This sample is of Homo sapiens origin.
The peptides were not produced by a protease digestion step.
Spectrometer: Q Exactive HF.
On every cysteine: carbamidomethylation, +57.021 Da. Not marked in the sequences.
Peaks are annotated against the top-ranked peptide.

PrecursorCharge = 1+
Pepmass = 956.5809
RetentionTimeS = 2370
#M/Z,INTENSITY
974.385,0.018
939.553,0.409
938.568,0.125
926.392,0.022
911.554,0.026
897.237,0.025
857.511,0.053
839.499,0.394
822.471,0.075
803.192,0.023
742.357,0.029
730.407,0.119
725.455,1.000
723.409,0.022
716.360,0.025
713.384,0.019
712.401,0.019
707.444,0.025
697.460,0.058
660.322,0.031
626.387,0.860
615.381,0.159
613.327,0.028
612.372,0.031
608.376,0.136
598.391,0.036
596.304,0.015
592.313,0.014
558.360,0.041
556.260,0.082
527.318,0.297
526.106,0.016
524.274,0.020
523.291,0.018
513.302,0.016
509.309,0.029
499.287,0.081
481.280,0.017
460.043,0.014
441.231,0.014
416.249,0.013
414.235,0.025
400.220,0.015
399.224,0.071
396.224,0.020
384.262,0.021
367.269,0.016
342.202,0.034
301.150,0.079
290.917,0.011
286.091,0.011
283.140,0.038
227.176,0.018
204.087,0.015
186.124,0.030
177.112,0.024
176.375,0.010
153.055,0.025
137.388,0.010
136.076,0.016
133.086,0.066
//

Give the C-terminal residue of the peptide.
Valine, i.e. V.

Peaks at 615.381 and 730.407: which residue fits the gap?
Observed difference: 115.026. Matching residue: aspartate (D). Residue mass: 115.027.

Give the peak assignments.
GK internal (186.124), b2 (227.176), DGK internal (301.150), b3 (342.202), GKVV internal (384.262), b4 (399.224), DGKV internal (400.220), LDGK internal (414.235), b5-H2O (509.309), b5 (527.318), y5 (558.360), a6 (598.391), b6-H2O (608.376), y6 (615.381), b6 (626.387), a7 (697.460), b7-H2O (707.444), y7-H2O (712.401), y7-NH3 (713.384), b7 (725.455), y7 (730.407), b8-NH3 (822.471), b8 (839.499), precursor-H2O (938.568), precursor-NH3 (939.553)

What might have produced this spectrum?
* LLDGKVVNV (prob. 0.99)

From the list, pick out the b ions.
b2, b3, b4, b5, b6, b7 and b8.

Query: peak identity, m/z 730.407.
Assignment for m/z 730.407: y7, i.e. the last 7 residues (DGKVVNV), charge 1+.

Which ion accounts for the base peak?
Assignment for m/z 725.455: b7, i.e. the first 7 residues (LLDGKVV), charge 1+.